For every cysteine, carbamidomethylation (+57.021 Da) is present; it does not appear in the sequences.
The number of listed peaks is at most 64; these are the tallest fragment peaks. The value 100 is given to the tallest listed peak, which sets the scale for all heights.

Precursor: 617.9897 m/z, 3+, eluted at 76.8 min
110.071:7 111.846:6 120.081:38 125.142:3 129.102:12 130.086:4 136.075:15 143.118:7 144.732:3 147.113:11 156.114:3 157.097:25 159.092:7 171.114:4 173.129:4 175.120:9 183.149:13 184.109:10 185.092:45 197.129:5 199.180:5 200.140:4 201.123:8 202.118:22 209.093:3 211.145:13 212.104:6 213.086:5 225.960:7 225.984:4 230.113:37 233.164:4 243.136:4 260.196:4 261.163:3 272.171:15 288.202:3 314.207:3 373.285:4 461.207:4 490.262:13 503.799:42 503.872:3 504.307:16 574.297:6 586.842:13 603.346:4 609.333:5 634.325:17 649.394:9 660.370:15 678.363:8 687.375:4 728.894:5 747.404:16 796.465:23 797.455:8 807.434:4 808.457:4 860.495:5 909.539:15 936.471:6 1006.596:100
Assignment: M[+15.9949]ALELLTQEFGISIDR
How sure: confident
Mods: oxidation on M1; Monoisotopic mass: 1850.9448 Da; Species: Scophthalmus maximus
Interpreted peaks: 120.081 imm(F), 175.120 y1, 202.118 y3^2, 461.207 b4, 490.262 y4, 574.297 b5, 603.346 y5, 660.370 y6, 687.375 b6, 807.434 y7, 936.471 y8

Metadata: Sample origin: Scophthalmus maximus. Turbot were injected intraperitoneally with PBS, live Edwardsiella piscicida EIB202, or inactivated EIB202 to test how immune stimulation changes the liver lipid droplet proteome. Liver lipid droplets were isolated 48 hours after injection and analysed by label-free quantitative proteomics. Sample conditions: material: liver lipid droplets; time: 48 hours post-injection; treatment: PBS injection (control). The sample was digested using trypsin. Instrument: Q Exactive HF, HCD.